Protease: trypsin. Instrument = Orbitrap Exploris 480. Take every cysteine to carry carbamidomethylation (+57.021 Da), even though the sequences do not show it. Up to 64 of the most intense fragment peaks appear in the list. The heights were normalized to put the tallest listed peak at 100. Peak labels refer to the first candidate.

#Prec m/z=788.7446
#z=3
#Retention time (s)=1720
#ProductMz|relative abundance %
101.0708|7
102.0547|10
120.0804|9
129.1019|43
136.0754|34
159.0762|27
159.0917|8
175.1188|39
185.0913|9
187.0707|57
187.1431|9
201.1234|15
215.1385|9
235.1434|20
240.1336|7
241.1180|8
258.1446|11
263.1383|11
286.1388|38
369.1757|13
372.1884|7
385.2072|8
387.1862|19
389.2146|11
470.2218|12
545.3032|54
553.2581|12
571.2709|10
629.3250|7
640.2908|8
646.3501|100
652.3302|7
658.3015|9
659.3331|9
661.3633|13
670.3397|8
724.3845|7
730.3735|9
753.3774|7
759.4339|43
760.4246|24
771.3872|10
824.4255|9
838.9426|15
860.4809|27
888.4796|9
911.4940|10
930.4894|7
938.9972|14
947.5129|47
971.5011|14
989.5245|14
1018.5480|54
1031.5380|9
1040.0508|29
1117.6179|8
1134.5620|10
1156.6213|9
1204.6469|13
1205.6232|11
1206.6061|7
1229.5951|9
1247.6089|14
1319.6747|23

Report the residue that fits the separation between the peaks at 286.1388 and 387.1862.
Peak-to-peak difference 101.0474; matches threonine (T), residue mass 101.0477.

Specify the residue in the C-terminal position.
The residue is arginine (R).

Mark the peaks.
159.0762  a2
175.1188  y1
187.0707  b2
187.1431  int TI-CO
201.1234  int VT
215.1385  int TI
258.1446  a3
286.1388  b3
369.1757  b4-H2O
372.1884  y3-NH3
387.1862  b4
389.2146  y3
470.2218  b5-H2O
545.3032  y5
571.2709  b6-H2O
629.3250  y6-NH3
646.3501  y6
670.3397  b7-H2O
724.3845  y14^2
759.4339  y7
771.3872  b8-H2O
838.9426  y17^2
860.4809  y8
888.4796  y18^2
930.4894  y9-NH3
947.5129  y9
989.5245  y20^2
1018.5480  y10
1031.5380  y21-NH3^2
1040.0508  y21^2
1117.6179  y11
1204.6469  y12
1229.5951  b13-H2O
1247.6089  b13
1319.6747  y13

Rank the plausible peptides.
DAVTTTVTGAKDSVASTITGVVDR [99%]

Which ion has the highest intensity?
m/z 646.3501, ion y6, the last 6 residues (TGVVDR), charge 1+.

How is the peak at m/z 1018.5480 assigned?
The identity of the m/z 1018.5480 peak is y10: the last 10 residues (ASTITGVVDR), charge 1+.

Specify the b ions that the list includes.
b2, b3, b4 and b13.